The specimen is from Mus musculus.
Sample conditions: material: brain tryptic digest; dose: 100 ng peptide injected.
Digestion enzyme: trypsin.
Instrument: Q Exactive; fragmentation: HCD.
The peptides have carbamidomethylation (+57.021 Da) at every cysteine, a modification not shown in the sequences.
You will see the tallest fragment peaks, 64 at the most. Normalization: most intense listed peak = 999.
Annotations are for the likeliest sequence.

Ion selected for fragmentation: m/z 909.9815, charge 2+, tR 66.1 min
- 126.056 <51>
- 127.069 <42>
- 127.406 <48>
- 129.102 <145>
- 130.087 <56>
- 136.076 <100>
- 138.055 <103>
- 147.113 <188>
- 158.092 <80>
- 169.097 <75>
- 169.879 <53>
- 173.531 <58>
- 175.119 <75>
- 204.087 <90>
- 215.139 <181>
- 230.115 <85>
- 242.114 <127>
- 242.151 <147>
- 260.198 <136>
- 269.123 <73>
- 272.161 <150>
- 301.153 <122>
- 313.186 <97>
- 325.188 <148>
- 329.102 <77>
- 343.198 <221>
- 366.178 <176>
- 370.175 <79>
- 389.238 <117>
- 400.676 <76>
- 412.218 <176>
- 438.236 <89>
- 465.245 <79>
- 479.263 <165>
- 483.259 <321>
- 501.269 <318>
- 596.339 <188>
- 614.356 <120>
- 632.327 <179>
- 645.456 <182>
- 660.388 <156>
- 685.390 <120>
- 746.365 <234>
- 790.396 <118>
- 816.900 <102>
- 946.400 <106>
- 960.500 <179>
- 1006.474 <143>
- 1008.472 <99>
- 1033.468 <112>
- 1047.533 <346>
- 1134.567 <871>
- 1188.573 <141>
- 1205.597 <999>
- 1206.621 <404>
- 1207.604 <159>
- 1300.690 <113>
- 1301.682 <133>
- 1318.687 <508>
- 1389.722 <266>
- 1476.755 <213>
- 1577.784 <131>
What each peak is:
147.113 y1
260.198 y2
389.238 y3
632.327 y5
746.365 y6
1047.533 y9
1134.567 y10
1205.597 y11
1318.687 y12
1389.722 y13
1476.755 y14
242.151 b3
343.198 b4
501.269 b6
614.356 b7
685.390 b8
960.500 b11
1301.682 b14
129.102 y1-18
130.087 y1-17
1188.573 y11-17
325.188 b4-18
412.218 b5-18
483.259 b6-18
596.339 b7-18
215.139 int(IT)
272.161 int(GIT)
Possible peptides:
1) AGITSALASSTLNNEELK (prob. 99%)
PTMs: none | Precursor error: +6.3 ppm | Share of listed intensity explained: 64% | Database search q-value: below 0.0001 | Protein's organism: Mus musculus | Observed mass: 1817.948 Da | Order not fixed by the main ion series: A1-I3, S10-T11